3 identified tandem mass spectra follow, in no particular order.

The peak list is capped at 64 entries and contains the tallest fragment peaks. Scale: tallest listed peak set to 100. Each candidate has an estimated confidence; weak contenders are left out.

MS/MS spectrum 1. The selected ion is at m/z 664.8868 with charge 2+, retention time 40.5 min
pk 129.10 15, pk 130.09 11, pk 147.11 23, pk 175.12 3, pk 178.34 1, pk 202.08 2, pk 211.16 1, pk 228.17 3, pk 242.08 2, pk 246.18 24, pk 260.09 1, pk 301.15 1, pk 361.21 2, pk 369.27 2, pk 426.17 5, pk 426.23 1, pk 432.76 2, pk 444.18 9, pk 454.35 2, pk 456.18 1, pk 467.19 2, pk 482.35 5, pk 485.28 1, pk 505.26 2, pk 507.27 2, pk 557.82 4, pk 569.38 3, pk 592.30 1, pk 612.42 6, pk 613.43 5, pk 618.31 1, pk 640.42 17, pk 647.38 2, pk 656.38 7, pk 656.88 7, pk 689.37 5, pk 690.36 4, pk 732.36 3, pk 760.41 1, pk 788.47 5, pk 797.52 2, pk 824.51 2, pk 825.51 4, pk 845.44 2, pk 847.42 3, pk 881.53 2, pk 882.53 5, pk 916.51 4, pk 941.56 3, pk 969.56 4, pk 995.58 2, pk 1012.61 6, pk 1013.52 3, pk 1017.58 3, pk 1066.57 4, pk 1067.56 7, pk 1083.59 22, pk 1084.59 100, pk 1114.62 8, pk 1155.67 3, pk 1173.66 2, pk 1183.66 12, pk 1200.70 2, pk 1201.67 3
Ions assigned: 147.11 (y1 +K) | 246.18 (y2 +V) | 361.21 (y3 +D) | 505.26 (y5 +GS) | 592.30 (y6 +S) | 847.42 (y9 +SAP) | 369.27 (b3 +RVL) | 482.35 (b4 +I) | 569.38 (b5 +S) | 640.42 (b6 +A) | 824.51 (b8 +PS) | 881.53 (b9 +G) | 1083.59 (b11 +SD) | 129.10 (y1-H2O) | 130.09 (y1-NH3) | 228.17 (y2-H2O) | 1066.57 (b11-NH3) | 454.35 (a4) | 612.42 (a6) | 242.08 (int(GSD-H2O)) | 260.09 (int(GSD)) | 444.18 (int(PSGSD))
Match: RVLISAPSGSDVK
Match confidence: almost certain, 99%

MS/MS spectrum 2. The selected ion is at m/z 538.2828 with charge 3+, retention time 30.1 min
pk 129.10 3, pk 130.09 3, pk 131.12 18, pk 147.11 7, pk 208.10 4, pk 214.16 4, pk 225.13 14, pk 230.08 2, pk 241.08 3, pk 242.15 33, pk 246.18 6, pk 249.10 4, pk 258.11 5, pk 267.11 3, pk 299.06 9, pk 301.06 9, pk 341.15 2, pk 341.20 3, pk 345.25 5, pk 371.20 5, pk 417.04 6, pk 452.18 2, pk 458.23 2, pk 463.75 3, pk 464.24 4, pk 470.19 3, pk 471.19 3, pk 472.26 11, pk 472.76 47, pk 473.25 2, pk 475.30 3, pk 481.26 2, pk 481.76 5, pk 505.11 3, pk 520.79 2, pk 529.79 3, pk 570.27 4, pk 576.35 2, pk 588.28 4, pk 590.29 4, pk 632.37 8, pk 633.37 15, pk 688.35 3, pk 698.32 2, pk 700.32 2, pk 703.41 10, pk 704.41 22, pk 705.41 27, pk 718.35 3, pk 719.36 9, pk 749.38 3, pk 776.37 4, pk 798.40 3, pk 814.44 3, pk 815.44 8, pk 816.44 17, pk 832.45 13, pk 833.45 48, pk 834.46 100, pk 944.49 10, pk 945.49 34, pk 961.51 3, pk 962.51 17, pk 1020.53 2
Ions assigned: 147.11 (y1 +K) | 341.20 (y3 +HG) | 749.38 (y7) | 1020.53 (y10 +GTI) | 267.11 (b2 +EH) | 129.10 (y1-H2O) | 130.09 (y1-NH3) | 249.10 (b2-H2O)
Match: EHVNIGTIGHVDHGK
Match confidence: highly likely, 90%
Looks chimeric with: IQEAGTEVVK (2+, m/z 537.30): 242.15 (b2) | 246.18 (y2) | 345.25 (y3) | 371.20 (b3) | 632.37 (y6) | 703.41 (y7) | 832.45 (y8)

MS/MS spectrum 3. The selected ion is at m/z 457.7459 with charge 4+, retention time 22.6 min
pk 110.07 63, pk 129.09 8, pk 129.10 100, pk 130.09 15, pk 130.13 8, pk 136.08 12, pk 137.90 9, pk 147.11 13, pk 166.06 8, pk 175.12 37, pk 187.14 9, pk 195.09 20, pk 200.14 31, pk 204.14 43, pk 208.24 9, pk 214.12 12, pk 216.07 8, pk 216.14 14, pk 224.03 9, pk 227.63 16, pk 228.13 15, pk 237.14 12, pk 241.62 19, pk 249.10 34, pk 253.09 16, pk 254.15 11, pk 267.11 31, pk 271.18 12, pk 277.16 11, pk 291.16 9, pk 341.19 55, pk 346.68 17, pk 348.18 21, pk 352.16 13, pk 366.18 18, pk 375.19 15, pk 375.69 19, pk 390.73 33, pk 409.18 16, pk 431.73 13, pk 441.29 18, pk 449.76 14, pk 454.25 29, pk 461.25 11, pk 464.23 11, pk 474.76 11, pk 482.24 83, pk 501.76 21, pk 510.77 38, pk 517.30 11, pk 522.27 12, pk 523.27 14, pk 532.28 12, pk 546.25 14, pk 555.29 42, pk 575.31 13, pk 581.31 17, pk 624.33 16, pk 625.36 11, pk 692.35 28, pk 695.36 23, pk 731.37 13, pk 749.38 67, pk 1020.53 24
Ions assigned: 147.11 (y1 +K) | 204.14 (y2 +G) | 341.19 (y3 +H) | 555.29 (y5 +VD) | 692.35 (y6 +H) | 346.68 (y6²⁺) | 749.38 (y7 +G) | 375.19 (y7²⁺) | 431.73 (y8²⁺ +I) | 1020.53 (y10 +GT) | 510.77 (y10²⁺) | 624.33 (y12²⁺ +NI) | 216.14 (b2 +SK) | 482.24 (b4 +EH) | 241.62 (b4²⁺) | 581.31 (b5 +V) | 291.16 (b5²⁺) | 695.36 (b6 +N) | 348.18 (b6²⁺) | 129.10 (y1-H2O) | 130.09 (y1-NH3) | 731.37 (y7-H2O) | 366.18 (y7-H2O²⁺) | 501.76 (y10-H2O²⁺) | 464.23 (b4-H2O) | 474.76 (b9-H2O²⁺) | 454.25 (a4) | 195.09 (int(GH)) | 200.14 (int(NI-CO)) | 214.12 (int(VN)) | 228.13 (int(NI)) | 237.14 (int(HV)) | 249.10 (int(EH-H2O)) | 253.09 (int(DH)) | 267.11 (int(EH)) | 352.16 (int(HVD)) | 409.18 (int(GHVD)) | 110.07 (immonium H)
Match: SKEHVNIGTIGHVDHGK
Match confidence: almost certain, 99%

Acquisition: The peptides come from proteins digested with trypsin. Acquisition details: instrument Orbitrap Fusion Lumos, fragmentation HCD.